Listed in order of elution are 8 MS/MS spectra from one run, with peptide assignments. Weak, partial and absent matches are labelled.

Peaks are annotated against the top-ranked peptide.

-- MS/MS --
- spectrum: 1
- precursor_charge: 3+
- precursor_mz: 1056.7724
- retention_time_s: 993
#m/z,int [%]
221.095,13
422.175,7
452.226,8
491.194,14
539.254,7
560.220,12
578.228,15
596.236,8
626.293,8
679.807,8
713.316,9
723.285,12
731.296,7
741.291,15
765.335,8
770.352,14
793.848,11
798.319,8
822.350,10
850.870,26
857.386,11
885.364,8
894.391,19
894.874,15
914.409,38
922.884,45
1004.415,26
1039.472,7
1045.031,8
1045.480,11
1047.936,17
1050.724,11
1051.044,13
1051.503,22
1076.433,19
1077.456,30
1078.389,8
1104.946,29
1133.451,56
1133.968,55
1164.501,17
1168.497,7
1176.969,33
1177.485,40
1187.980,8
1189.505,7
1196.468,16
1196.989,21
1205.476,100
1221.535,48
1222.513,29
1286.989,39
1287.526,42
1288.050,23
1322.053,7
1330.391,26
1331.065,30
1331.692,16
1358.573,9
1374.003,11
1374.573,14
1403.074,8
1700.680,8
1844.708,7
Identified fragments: 452.226 -> y4; 539.254 -> y5 +S; 626.293 -> y6 +S; 713.316 -> y7 +S; 770.352 -> y8 +G; 857.386 -> y9 +S; 914.409 -> y10 +G; 1077.456 -> y11 +Y; 1164.501 -> y12 +S; 1221.535 -> y13 +G; 1358.573 -> y14 +H; 679.807 -> y14(2+); 765.335 -> y17(2+) +GGG; 793.848 -> y18(2+) +G; 822.350 -> y19(2+) +G; 1700.680 -> y20 +G; 850.870 -> y20(2+); 894.391 -> y21(2+) +S; 922.884 -> y22(2+) +G; 1004.415 -> y23(2+) +Y; 1047.936 -> y24(2+) +S; 1076.433 -> y25(2+) +G; 1104.946 -> y26(2+) +G; 1133.451 -> y27(2+) +G; 1176.969 -> y28(2+) +S; 1205.476 -> y29(2+) +G; 221.095 -> b2 +YG; 422.175 -> b5 +SGG; 596.236 -> b7 +SS; 885.364 -> y21-H2O(2+); 1196.468 -> y29-H2O(2+); 1196.989 -> y29-NH3(2+); 1322.053 -> y31-NH3(2+); 491.194 -> b6-H2O; 578.228 -> b7-H2O; 741.291 -> b8-H2O; 798.319 -> b9-H2O
Call: YGSGGSSYGSGGGSYGSGGGGGGHGSYGSGSSSGGYR
Estimated probability: 99%
Formula: C128H178N42O54; Mass error: +15.1 ppm; Share of listed intensity explained: 60%; Protein's organism: Homo sapiens; Termini: one end was not made by the enzyme

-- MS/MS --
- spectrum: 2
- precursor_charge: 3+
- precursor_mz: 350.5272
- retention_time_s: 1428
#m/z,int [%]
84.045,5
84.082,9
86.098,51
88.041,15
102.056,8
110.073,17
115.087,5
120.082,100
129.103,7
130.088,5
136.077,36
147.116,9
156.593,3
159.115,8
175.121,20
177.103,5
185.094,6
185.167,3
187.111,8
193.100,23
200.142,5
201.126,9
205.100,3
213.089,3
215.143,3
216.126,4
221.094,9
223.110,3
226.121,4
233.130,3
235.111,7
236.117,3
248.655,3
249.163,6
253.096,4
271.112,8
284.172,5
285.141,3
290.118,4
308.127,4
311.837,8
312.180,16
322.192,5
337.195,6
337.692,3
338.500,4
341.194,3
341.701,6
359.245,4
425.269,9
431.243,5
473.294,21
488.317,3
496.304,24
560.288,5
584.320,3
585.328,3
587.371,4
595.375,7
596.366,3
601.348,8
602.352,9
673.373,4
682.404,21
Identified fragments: 175.121 -> y1 +R; 312.180 -> y2 +H; 156.593 -> y2(2+); 425.269 -> y3 +L; 496.304 -> y4 +A; 248.655 -> y4(2+); 595.375 -> y5 +V; 682.404 -> y6 +S; 341.701 -> y6(2+); 205.100 -> b2 +FG; 177.103 -> a2; 159.115 -> int(SV-CO); 187.111 -> int(SV); 193.100 -> int(GY-CO); 221.094 -> int(GY); 290.118 -> int(GYS-H2O); 308.127 -> int(GYS); 322.192 -> int(ALH); 86.098 -> L/I immonium; 110.073 -> H immonium; 120.082 -> F immonium; 136.077 -> Y immonium
Call: FGYSVALHR
Estimated probability: 99%
Formula: C49H72N14O12; Mass error: +13.7 ppm; Share of listed intensity explained: 62%; Protein's organism: Homo sapiens; Termini: one end was not made by the enzyme

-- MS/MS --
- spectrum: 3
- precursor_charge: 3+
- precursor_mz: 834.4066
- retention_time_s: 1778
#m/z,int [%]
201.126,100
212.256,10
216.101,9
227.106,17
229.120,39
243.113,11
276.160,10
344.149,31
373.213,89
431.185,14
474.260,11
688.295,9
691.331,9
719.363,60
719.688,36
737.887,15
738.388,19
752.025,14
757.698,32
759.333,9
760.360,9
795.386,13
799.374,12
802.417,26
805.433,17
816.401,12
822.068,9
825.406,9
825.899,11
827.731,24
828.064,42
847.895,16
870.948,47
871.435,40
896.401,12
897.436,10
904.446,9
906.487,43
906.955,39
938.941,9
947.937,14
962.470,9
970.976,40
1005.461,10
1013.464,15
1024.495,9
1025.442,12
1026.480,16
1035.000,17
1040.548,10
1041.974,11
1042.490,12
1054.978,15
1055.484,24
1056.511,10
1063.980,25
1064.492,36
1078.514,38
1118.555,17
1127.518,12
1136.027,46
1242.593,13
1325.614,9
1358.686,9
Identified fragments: none made
Call: unassigned

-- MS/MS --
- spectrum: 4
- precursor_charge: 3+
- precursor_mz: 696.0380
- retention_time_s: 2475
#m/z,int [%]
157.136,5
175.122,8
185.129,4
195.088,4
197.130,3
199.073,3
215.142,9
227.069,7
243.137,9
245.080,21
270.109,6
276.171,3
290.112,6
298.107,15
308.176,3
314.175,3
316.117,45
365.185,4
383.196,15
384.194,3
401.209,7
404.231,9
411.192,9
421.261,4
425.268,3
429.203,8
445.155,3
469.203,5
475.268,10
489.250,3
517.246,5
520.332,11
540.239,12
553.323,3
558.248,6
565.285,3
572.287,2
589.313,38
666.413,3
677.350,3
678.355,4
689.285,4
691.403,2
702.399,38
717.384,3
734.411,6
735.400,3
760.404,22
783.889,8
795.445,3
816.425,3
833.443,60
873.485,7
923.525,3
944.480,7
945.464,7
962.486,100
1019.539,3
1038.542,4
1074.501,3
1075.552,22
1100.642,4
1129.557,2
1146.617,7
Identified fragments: 175.122 -> y1 +R; 425.268 -> y3 +HI; 553.323 -> y4 +Q; 666.413 -> y5 +L; 795.445 -> y6 +E; 923.525 -> y7 +Q; 1038.542 -> y8 +D; 783.889 -> y13(2+); 195.088 -> b2 +HG; 308.176 -> b3 +L; 421.261 -> b4 +L; 520.332 -> b5 +V
Call: HGLLVPN[+0.9840]NTTDQELQHIR
Estimated probability: 45%
Other candidates: HGLLVPNN[+0.9840]TTDQELQHIR (prob. 45%)
Localization is not certain.
Protein's organism: Homo sapiens

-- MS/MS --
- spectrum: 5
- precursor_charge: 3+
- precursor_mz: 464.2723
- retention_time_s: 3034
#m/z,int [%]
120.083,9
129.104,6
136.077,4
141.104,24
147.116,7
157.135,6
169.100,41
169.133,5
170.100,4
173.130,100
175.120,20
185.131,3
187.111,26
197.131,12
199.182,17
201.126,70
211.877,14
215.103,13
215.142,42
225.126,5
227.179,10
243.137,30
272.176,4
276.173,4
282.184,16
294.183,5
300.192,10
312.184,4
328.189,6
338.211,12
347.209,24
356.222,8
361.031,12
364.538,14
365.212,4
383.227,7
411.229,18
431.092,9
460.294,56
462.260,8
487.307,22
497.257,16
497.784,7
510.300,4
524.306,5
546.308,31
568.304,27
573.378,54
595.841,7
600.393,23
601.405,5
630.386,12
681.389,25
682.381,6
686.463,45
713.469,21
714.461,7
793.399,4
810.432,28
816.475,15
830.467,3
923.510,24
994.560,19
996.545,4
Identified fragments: 175.120 -> y1 +R; 312.184 -> y2 +H; 383.227 -> y3 +A; 497.257 -> y4 +N; 568.304 -> y5 +A; 681.389 -> y6 +I; 810.432 -> y7 +E; 923.510 -> y8 +L; 462.260 -> y8(2+); 994.560 -> y9 +A; 497.784 -> y9(2+); 546.308 -> y10(2+) +P; 595.841 -> y11(2+) +V; 201.126 -> b2 +SI; 300.192 -> b3 +V; 365.212 -> y3-H2O; 793.399 -> y7-NH3; 282.184 -> b3-H2O; 173.130 -> a2; 338.211 -> int(LEI-H2O); 356.222 -> int(LEI); 411.229 -> int(PALE)
Call: SIVPALEIANAHR
Estimated probability: 99%
Formula: C61H103N19O18; Mass error: +16.0 ppm; Share of listed intensity explained: 42%; Protein's organism: Homo sapiens; Termini: one end was not made by the enzyme

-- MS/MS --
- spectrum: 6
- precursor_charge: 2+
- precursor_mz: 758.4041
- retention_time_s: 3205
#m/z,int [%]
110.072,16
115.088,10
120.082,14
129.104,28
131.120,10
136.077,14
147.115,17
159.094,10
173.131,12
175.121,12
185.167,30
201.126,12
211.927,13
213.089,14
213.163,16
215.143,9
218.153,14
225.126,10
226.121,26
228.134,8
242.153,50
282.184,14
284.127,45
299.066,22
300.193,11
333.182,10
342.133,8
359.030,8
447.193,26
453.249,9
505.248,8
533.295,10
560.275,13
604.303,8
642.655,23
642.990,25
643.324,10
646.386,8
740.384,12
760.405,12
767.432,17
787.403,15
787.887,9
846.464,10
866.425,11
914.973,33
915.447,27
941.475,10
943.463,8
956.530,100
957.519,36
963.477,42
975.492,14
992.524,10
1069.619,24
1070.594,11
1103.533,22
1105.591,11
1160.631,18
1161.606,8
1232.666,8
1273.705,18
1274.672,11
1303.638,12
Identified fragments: 175.121 -> y1 +R; 956.530 -> y8; 1069.619 -> y9 +L; 1232.666 -> y10 +Y; 213.089 -> b2 +DP; 284.127 -> b3 +A; 447.193 -> b4 +Y; 560.275 -> b5 +L; 136.077 -> Y immonium
Call: DPAYLPTQQDVLR
Estimated probability: 70%

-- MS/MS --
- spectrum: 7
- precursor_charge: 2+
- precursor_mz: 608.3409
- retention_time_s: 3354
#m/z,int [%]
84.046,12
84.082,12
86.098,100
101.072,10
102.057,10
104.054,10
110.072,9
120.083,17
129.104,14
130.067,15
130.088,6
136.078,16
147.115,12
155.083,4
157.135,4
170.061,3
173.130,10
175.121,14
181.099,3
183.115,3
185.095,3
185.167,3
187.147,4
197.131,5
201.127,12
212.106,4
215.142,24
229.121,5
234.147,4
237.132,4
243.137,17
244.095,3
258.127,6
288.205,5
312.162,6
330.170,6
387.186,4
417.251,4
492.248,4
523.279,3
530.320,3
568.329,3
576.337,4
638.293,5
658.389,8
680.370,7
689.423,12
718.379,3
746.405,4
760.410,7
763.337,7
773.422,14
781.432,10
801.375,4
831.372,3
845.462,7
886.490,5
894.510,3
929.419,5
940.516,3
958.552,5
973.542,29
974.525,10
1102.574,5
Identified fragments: 175.121 -> y1 +R; 288.205 -> y2 +L; 417.251 -> y3 +E; 530.320 -> y4 +L; 658.389 -> y5 +Q; 773.422 -> y6 +D; 886.490 -> y7 +L; 973.542 -> y8 +S; 1102.574 -> y9 +E; 243.137 -> b2 +LE; 330.170 -> b3 +S; 312.162 -> b3-H2O; 215.142 -> a2; 173.130 -> int(SL-CO); 183.115 -> int(SL-H2O); 201.127 -> int(SL); 229.121 -> int(LD); 244.095 -> int(DQ); 84.046 -> E-H2O immonium; 86.098 -> L/I immonium; 101.072 -> Q immonium; 102.057 -> E immonium
Call: LESLDQLELR
Estimated probability: 99%
Formula: C52H90N14O19; Mass error: +13.6 ppm; Share of listed intensity explained: 53%; Protein's organism: Homo sapiens; Termini: one end was not made by the enzyme

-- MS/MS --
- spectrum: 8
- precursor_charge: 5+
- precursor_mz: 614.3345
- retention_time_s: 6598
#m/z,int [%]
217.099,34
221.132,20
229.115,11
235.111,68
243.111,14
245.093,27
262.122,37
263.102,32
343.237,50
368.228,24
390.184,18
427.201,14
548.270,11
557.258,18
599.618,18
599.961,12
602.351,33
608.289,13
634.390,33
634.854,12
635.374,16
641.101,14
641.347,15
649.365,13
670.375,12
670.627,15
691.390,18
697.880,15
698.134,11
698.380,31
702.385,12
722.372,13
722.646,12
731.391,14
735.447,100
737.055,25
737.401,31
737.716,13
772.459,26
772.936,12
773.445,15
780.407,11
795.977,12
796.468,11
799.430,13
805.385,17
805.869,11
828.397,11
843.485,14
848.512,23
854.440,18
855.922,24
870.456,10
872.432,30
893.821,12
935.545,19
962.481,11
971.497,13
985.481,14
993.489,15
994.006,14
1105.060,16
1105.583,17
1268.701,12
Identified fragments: 343.237 -> y3 +PVK; 634.390 -> y5 +YK; 735.447 -> y6 +T; 368.228 -> y6(2+); 848.512 -> y7 +I; 935.545 -> y8 +S; 1268.701 -> y11 +GEF; 634.854 -> y11(2+); 691.390 -> y12(2+) +L; 772.936 -> y13(2+) +Y; 1105.060 -> y19(2+); 737.055 -> y19(3+); 262.122 -> b2 +FN; 390.184 -> b3 +Q; 731.391 -> b6 +VEI; 993.489 -> b17(2+); 245.093 -> b2-NH3
Call: FNQVEIKPEMIGHYLGEFSITYKPVK
Estimated probability: 90%
Formula: C144H219N33O39S; Mass error: +15.4 ppm; Share of listed intensity explained: 36%; Protein's organism: Homo sapiens; Termini: one end was not made by the enzyme

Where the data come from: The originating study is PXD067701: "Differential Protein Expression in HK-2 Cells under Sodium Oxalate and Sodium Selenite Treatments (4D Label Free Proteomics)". The sample was sourced from Homo sapiens. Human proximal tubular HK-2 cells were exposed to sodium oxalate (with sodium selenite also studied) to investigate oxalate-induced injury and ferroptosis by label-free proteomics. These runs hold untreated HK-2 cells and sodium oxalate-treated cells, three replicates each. Conditions of this sample: strain: HK-2; material: cells; treatment: sodium oxalate. The protein sample was treated with trypsin for digestion. The fragmentation method was HCD, and the measurements were made on Q Exactive.